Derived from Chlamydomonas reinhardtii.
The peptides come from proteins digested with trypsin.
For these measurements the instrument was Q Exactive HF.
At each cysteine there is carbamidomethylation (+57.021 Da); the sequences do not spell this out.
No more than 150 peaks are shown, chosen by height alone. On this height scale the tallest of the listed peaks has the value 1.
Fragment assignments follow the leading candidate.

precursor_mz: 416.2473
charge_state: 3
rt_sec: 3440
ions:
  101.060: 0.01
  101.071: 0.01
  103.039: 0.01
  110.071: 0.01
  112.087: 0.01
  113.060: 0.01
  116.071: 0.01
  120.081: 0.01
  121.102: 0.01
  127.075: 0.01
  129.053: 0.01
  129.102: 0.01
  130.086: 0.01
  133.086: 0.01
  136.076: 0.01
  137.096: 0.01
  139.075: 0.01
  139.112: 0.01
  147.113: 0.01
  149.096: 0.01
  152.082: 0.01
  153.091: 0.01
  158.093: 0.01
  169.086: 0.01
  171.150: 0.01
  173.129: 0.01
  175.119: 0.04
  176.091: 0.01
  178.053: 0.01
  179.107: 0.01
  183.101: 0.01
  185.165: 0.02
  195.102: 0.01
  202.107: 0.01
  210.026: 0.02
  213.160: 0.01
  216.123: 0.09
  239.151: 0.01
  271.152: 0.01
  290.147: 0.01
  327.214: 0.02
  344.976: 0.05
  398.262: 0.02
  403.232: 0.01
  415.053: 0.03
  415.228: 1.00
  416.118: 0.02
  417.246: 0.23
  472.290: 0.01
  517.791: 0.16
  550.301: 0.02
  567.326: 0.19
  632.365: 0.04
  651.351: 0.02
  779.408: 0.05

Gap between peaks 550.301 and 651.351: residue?
The spacing comes out at 101.050. That corresponds to threonine (T), residue mass 101.048.

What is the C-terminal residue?
Arginine, i.e. R.

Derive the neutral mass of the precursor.
The m/z less the proton mass (1.00728), all multiplied by 3, is 1245.720 Da.

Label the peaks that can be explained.
175.119 y1 +R, 290.147 y2 +D, 403.232 y3 +L, 550.301 y4 +F, 651.351 y5 +T, 779.408 y6 +Q, 517.791 y8(2+) +VR, 567.326 y9(2+) +V, 213.160 b2 +IV, 158.093 y1-17, 185.165 a2, 101.071 imm Q, 112.087 imm R-17, 120.081 imm F

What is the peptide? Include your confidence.
IVVRQTFLDR
Probability: 0.99

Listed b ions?
b2.